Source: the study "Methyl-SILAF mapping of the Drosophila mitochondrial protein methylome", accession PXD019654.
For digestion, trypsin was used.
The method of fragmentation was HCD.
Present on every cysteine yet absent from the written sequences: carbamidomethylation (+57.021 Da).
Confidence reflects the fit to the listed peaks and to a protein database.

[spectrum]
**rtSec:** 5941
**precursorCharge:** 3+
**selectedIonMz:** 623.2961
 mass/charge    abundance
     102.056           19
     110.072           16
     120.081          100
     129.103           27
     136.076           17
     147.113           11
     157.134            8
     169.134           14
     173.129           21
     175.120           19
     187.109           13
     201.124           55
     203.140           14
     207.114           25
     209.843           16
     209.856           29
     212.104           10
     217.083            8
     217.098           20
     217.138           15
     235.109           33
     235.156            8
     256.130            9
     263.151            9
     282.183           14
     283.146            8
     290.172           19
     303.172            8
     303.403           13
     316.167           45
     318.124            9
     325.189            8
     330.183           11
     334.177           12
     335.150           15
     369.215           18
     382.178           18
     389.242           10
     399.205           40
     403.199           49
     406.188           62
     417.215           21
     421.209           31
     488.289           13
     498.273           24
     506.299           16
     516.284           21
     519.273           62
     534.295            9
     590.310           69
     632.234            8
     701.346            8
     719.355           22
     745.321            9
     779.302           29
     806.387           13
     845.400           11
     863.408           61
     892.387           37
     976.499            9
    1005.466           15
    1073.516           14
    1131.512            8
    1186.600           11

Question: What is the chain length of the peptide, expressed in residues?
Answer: 16 residues.

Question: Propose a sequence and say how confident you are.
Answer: FSEYHDLIGSEALACR [0.99]

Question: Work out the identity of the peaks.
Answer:
imm F	120.081
y(5)	590.310
y(3)	406.188
y(4)	519.273
y(8)	863.408
b(7)	892.387
b(2)	235.109
b(6)	779.302
a(2)	207.114
y(6)	719.355
b(2)-H2O	217.098
y(1)	175.120
imm E	102.056
imm Y	136.076
imm H	110.072
b(8)	1005.466
y(2)	335.150
y(7)	806.387
y(11)-H2O	1186.600
y(8)-H2O	845.400
y(9)	976.499
y(2)-NH3	318.124
internal-SE	217.083
y(6)-H2O	701.346
b(10)-H2O	1131.512

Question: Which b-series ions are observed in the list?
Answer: b2, b6, b7 and b8.

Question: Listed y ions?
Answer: y1, y2, y3, y4, y5, y6, y7, y8 and y9.